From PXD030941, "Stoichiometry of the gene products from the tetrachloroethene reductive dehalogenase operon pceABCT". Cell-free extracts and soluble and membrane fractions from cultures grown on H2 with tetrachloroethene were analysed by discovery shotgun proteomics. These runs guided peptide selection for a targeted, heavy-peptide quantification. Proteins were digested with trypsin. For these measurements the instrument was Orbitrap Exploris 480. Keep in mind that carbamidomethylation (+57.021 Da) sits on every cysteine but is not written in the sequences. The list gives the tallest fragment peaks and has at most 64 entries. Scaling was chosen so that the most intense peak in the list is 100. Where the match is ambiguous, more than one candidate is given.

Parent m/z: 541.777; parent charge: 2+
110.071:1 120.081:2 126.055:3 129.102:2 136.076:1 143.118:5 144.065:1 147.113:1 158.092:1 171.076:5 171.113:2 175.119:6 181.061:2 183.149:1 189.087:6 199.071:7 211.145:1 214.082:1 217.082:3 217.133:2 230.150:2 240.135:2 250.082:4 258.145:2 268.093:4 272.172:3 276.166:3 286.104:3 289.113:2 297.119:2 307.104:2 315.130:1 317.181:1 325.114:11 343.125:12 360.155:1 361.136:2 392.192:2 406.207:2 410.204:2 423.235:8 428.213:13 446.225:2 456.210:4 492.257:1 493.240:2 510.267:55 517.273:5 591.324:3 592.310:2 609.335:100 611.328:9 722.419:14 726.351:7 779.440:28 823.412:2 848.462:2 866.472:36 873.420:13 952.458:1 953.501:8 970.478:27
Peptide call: ESSGIVSFTR
Chance of being right: 0.99
Molecular formula: C46H75N13O17 | Share of listed intensity explained: 70% | Bond coverage: 9 of 9 | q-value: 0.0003 | Stretches of unproven order: none
Fragment assignments:
110.071 1 ?
120.081 2 imm(F)
126.055 3 ?
129.102 2 ?
136.076 1 ?
143.118 5 internal GI-CO
144.065 1 ?
147.113 1 ?
158.092 1 y1-NH3
171.076 5 ?
171.113 2 internal GI
175.119 6 y1
181.061 2 ?
183.149 1 ?
189.087 6 a2
199.071 7 b2-H2O
211.145 1 ?
214.082 1 ?
217.082 3 b2
217.133 2 ?
230.150 2 ?
240.135 2 internal SGI-H2O
250.082 4 ?
258.145 2 internal SGI
268.093 4 ?
272.172 3 ?
276.166 3 y2
286.104 3 b3-H2O
289.113 2 ?
297.119 2 ?
307.104 2 ?
315.130 1 ?
317.181 1 ?
325.114 11 ?
343.125 12 b4-H2O
360.155 1 ?
361.136 2 b4
392.192 2 ?
406.207 2 y3-NH3
410.204 2 ?
423.235 8 y3
428.213 13 ?
446.225 2 ?
456.210 4 b5-H2O
492.257 1 y4-H2O
493.240 2 y4-NH3
510.267 55 y4
517.273 5 ?
591.324 3 y5-H2O
592.310 2 y5-NH3
609.335 100 y5
611.328 9 ?
722.419 14 y6
726.351 7 ?
779.440 28 y7
823.412 2 ?
848.462 2 y8-H2O
866.472 36 y8
873.420 13 ?
952.458 1 ?
953.501 8 y9
970.478 27 ?